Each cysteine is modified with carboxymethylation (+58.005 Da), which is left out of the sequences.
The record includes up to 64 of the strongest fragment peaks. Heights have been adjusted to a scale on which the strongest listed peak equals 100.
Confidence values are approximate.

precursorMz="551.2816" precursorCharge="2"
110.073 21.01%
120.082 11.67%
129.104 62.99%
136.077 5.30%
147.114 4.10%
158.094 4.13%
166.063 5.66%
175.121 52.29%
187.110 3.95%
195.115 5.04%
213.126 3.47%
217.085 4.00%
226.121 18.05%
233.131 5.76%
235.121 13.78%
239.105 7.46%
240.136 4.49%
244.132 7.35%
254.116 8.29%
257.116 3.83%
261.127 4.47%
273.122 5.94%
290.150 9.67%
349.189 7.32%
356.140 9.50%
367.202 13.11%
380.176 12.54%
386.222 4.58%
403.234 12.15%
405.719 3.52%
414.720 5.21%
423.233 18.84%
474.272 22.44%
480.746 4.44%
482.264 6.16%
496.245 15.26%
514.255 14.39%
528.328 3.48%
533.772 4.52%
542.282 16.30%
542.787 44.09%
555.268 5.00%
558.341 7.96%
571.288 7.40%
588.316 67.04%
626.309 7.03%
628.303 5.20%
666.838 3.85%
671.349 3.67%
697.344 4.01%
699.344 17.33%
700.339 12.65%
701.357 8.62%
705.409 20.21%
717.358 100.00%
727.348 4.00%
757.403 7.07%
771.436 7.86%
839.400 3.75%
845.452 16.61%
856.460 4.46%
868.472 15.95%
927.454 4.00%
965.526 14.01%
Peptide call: [Formyl]-LDKENALDR
Confidence in the match: 45%
Close rivals: [Formyl]-LDKENAIDR (prob. 45%)
Precursor neutral mass: 1100.549 Da
Annotated peaks under the best match: y6 (717.358); y5 (588.316); y1 (175.121); y4 (474.272); y7++ (423.233); b6 (699.344); y7 (845.452); precursor-H2O++ (542.282); b4-H2O (496.245); b4 (514.255); b3-H2O (367.202); y6-NH3 (700.339); y3 (403.234); y2 (290.150); b2-H2O (239.105); y5-NH3 (571.288); int(DK) (244.132); y2-NH3 (273.122); y7-NH3++ (414.720); b5 (628.303); y8++ (480.746); y1-NH3 (158.094); b8 (927.454); b2 (257.116)

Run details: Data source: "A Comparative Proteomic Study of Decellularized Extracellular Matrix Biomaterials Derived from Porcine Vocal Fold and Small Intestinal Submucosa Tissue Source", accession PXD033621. Material from Sus scrofa was analysed. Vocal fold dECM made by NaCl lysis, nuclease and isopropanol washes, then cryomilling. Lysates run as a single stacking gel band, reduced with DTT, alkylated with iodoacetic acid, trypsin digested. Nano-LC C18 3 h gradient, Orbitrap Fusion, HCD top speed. Enzyme: trypsin. The data come from Orbitrap Fusion.